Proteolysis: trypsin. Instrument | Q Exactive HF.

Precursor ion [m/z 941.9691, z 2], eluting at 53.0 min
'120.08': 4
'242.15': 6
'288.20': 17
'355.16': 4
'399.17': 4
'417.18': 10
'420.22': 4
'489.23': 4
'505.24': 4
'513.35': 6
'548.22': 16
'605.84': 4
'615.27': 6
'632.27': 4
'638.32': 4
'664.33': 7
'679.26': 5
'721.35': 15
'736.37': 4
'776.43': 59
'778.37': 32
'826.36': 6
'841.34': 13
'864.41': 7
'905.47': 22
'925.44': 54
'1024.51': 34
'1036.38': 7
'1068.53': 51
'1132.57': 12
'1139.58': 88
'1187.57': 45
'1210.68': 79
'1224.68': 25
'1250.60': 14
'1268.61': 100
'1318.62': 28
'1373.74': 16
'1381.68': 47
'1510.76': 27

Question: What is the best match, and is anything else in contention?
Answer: AIGMELEAYEPYLDLR, probability 99%

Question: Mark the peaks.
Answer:
y10	1268.61
y9	1139.58
y6	776.43
y8	1068.53
y11	1381.68
y12	1510.76
y7	905.47
y2	288.20
y10-H2O	1250.60
b3	242.15
int PYLD	489.23
Probably co-isolated: QASFMMYVFGGPEQYK, charge 2, m/z 941.93; its peaks: y5 664.33, y6 721.35, y8 925.44, y9 1024.51, y10 1187.57